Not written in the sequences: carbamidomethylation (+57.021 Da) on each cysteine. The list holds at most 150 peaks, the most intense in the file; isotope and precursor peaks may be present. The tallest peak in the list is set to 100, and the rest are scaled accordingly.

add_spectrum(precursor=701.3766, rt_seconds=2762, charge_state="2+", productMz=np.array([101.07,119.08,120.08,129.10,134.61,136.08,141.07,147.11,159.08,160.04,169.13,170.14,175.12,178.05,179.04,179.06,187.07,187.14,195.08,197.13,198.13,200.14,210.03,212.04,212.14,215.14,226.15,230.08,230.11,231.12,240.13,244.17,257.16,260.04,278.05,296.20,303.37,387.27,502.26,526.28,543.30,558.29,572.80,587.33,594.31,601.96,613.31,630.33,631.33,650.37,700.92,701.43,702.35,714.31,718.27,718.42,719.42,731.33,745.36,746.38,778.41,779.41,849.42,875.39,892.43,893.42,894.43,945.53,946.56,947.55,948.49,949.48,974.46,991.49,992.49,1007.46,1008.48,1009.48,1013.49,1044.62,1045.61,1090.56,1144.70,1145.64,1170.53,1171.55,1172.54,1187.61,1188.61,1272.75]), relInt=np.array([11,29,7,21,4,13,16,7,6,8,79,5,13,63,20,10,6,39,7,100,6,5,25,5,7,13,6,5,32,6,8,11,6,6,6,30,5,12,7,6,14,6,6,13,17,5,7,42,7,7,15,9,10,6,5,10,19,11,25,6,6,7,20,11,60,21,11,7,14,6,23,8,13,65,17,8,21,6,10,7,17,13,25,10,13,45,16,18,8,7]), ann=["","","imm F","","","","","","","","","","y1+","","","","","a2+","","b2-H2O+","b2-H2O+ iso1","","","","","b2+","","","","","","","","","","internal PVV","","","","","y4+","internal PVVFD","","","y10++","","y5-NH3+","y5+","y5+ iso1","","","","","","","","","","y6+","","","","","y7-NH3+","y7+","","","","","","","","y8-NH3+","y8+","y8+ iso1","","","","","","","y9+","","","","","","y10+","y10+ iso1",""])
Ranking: {"TLPVVFDSPR[+0.9840]NR": 0.98}
Modified residues: citrullination on R10
Chemical formula: C62H100N18O19
Calculated monoisotopic mass: 1400.7412 Da
Cleavages seen: 8 of 11
From protein: Protein-arginine deiminase type-4 (PADI4, Q9UM07)
Residues: 363-374
Residues the ladder does not order: T1-L2, P9-N11

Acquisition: Proteins were digested with trypsin. The spectra come from Q Exactive, and fragmentation was by HCD.